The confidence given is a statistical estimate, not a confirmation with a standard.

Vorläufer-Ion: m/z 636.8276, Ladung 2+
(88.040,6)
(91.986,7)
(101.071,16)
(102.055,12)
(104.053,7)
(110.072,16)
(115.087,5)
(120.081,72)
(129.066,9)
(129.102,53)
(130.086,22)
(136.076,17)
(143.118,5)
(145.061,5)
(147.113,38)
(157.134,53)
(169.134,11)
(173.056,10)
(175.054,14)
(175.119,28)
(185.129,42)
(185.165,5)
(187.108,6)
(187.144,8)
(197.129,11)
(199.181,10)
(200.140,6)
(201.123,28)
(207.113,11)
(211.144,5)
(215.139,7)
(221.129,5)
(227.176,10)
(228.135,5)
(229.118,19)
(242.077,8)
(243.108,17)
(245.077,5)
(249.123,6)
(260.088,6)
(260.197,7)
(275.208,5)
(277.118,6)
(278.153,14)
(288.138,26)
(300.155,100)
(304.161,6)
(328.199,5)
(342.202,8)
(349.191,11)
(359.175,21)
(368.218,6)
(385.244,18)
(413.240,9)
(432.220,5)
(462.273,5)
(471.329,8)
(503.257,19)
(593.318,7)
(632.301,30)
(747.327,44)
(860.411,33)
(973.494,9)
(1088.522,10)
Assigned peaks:
300.155	b3
157.134	a2
747.327	y6
185.129	b2
860.411	y7
632.301	y5
175.119	y1
503.257	y4
385.244	a4
101.071	immonium Q
102.055	immonium E
1088.522	y9
973.494	y8
413.240	b4
342.202	DLL internal
304.161	y2
88.040	immonium D
432.220	y3
Sequence: LADLLDEAQER
P(correct): 0.99
PTMs: none
Monoisotopic mass: 1271.6357 Da
Mass error: +3.8 ppm
Explained intensity: 43%
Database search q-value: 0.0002
Species: Vibrio anguillarum
Neutral mass: 1271.641 Da

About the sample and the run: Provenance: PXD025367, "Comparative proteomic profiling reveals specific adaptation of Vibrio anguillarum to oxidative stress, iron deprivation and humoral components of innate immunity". Material from Vibrio anguillarum was analysed. Peptides were produced with trypsin as the protease. Setup: Q Exactive, HCD.